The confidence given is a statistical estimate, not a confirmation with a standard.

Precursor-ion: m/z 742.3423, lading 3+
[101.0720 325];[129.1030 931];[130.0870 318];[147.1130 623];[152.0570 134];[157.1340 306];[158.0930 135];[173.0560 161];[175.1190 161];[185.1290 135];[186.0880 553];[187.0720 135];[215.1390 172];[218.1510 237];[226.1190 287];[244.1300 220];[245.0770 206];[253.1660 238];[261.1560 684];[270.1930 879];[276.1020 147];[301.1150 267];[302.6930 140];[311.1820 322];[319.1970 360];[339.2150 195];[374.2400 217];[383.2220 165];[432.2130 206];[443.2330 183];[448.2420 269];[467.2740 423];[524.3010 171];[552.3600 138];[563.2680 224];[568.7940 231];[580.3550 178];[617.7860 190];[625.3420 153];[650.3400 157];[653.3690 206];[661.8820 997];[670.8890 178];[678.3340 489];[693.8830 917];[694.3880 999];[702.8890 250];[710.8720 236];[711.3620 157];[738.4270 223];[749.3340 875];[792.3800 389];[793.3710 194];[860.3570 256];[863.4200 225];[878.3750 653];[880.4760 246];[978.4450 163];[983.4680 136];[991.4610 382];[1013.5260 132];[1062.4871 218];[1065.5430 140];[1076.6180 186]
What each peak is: 129.10 (y1-H2O); 270.19 (b2); 749.33 (y7); 878.38 (y8); 147.11 (y1); 186.09 (NA internal); 678.33 (b5); 467.27 (b4-H3PO4); 792.38 (b6); 991.46 (y9); 319.20 (y3); 101.07 (Imm-Q); 130.09 (y1-NH3); 157.13 (AI-CO internal); 448.24 (y4); 301.12 (NAD internal); 860.36 (y8-H2O); 880.48 (b8-H3PO4); 253.17 (b2-NH3); 218.15 (y2); 568.79 (b11-H3PO4++); 863.42 (b7); 563.27 (y5); 1062.49 (y10); 245.08 (ED internal); 432.21 (b7++); 339.22 (b3-H3PO4); 617.79 (b11++); 580.36 (b5-H3PO4); 383.22 (b7-H3PO4++); 978.45 (b8); 173.06 (DG internal); 650.34 (a5); 625.34 (b12-H3PO4++); 1065.54 (b10-H3PO4); 158.09 (NA-CO internal); 187.07 (AD internal); 185.13 (AI internal)
Candidate peptides:
  RLS[Phospho]QINADGQAIEGEDETAK 99%
PTMs: phosphorylation on S3
Monoisotopic mass: 2224.0009 Da
Precursor mass error: +1.9 ppm
Share of listed intensity explained: 61%
Bond coverage: 14 of 19
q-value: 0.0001
Source protein: Protein sip-5 (sip-5, Q7S6X4)
Protein's organism: Neurospora crassa
Precursor neutral mass: 2224.005 Da

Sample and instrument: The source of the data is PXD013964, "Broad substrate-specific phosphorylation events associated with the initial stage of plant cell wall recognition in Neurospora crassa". This one is from Neurospora crassa. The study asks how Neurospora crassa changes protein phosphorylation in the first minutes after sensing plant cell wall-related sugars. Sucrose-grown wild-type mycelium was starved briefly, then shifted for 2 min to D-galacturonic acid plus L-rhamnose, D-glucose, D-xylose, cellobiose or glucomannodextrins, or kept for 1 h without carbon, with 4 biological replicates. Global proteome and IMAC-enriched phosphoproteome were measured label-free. Sample conditions: strain: FGSC 2489; genotype: wild type; medium: Vogel's salts, pre-grown on 2% sucrose; treatment: D-xylose; dose: 2 mM; time: 2 minute; extract: IMAC phosphopeptide enrichment. Digestion was done with trypsin. The peptides were measured on Q Exactive.